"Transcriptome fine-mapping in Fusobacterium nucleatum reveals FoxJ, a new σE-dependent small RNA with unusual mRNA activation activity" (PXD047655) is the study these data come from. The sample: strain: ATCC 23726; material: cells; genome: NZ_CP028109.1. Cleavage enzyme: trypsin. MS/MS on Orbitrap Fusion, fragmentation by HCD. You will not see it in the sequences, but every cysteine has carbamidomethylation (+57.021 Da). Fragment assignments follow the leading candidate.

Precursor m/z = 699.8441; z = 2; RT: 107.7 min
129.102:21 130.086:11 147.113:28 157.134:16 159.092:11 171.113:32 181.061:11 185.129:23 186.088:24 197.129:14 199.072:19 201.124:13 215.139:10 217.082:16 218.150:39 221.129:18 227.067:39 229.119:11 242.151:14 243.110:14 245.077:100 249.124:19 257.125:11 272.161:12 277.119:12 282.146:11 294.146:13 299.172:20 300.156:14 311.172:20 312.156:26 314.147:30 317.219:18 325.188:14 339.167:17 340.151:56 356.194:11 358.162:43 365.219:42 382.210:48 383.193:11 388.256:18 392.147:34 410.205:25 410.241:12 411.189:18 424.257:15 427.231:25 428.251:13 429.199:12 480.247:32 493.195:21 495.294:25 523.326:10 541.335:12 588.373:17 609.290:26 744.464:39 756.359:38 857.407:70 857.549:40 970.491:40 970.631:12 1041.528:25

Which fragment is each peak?
y1-18: 129.102
y1-17: 130.086
y1: 147.113
internal LA-28: 157.134
internal LA: 185.129
internal LT-18: 197.129
y2-17: 201.124
internal LT: 215.139
a2: 217.082
y2: 218.150
internal TF-28: 221.129
b2-18: 227.067
internal DL: 229.119
b2: 245.077
internal TF: 249.124
internal FE: 277.119
internal DLA: 300.156
b3-18: 340.151
b3: 358.162
y3: 365.219
internal FED: 392.147
b4-18: 411.189
b4: 429.199
y4: 480.247
internal TFED: 493.195
y5: 609.290
y6: 756.359
y7: 857.407
y8: 970.491
y9: 1041.528

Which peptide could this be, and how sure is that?
EDLALTFEDFAK [very strong]
Another precursor seems to contribute: LGANAILGVSLAVAK (2+, m/z 698.93): b2 171.113, b3 242.151, y3 317.219, b4 356.194, y4 388.256, b5 427.231, y6 588.373, y8 744.464, y9 857.549, y10 970.631